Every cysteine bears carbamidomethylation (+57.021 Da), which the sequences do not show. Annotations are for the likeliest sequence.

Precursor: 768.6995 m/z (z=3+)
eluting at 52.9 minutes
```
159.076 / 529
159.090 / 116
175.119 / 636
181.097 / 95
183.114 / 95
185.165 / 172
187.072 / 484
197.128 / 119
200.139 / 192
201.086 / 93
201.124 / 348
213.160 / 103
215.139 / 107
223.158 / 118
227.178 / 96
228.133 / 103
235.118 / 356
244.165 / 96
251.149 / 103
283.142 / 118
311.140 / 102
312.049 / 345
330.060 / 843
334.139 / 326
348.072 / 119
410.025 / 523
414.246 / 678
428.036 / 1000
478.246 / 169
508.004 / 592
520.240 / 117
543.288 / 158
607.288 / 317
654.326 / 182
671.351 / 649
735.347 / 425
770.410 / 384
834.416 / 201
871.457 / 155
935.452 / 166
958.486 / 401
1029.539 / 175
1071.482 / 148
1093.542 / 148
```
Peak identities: y1+ +R (175.119), y4+ +GVM[Oxidation] (478.246), y5+ +E (607.288), y6+ +Q (735.347), y7+ +V (834.416), y10+ +AST (1093.542), b2+ +GE (187.072), b3+ +F (334.139), y4-CH4SO+ (414.246), y5-CH4SO+ (543.288), y6-CH4SO+ (671.351), y10-CH4SO+ (1029.539), a2+ (159.076)
Peptide: GEFYTQDGTLVASTVQEGVM[Oxidation]R
Probability correct: 90%
PTMs: oxidation on M20
Chemical formula: C98H154N26O36S
Calculated mass: 2303.0740 Da
Error: +1.2 ppm
Matched intensity: 39%
Cleavages seen: 8 of 20
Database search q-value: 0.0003
Observed mass: 2303.077 Da

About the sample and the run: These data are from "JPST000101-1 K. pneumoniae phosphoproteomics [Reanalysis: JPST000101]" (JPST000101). Sample origin: Klebsiella pneumoniae. Phosphoproteomics of bacteria using a phosphopeptide enrichment protocol designed to identify over 1000 phosphopeptides from a single bacterial sample, used to define serine/threonine phosphorylation motifs. The sample: extract: phosphopeptide enrichment. The proteins underwent trypsin digestion. The mass spectrometer used for acquisition was TripleTOF 5600.